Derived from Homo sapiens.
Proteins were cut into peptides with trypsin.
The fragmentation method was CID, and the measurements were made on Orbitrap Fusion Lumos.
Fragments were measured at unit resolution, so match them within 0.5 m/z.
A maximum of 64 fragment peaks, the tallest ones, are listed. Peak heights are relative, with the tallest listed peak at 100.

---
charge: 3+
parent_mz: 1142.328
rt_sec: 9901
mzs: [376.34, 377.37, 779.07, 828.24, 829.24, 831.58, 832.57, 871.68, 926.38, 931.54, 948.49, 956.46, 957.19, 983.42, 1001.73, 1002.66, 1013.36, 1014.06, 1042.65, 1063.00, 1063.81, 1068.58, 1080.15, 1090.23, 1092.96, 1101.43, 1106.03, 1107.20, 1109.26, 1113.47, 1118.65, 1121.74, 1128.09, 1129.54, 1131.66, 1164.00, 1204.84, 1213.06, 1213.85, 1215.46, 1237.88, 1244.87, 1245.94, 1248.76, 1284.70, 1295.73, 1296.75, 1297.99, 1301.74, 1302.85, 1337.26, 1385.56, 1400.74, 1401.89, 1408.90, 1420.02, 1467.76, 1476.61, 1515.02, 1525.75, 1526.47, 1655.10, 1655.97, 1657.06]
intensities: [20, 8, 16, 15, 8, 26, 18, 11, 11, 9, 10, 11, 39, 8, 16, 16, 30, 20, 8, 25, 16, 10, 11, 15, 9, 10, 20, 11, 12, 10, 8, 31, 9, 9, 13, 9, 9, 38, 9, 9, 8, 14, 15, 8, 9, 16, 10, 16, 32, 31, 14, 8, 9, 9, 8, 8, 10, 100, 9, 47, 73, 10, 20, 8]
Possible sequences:
1. [+229.1629]-LITVNTPDLVLFVGEALVGNEAVDQLVK[+229.1629] - probable
Mods: a TMT 6/10/11-plex tag on the N-terminus and a TMT 6/10/11-plex tag on K28
Formula: C151[13C]8H264N34[15N]2O46
Monoisotopic mass: 3423.9635 Da
Cleavages seen: 12 of 27
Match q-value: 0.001
Order not fixed by the main ion series: L1-V4, N5-T6, P7-V10, F12-V13, G14-A16, N20-E21, A22-V23, D24-V27
Fragment annotation:
- 1525.75: b27^2+
- 1213.06: b21^2+
- 1301.74: y10
- 1302.85: y10 isotope
- 1013.36: b17^2+
- 831.58: y5
- 1063.00: b18^2+
- 376.34: y1
- 1295.73: b10
- 1001.73: y7
- 1297.99: b23^2+
- 828.24: b13^2+
- 1244.87: y9
- 871.68: b6
- 956.46: b16^2+
- 1655.10: b13
- 1296.75: b10 isotope
- 1401.89: y11 isotope
- 1400.74: y11
- 1385.56: y24^2+
- 1408.90: b11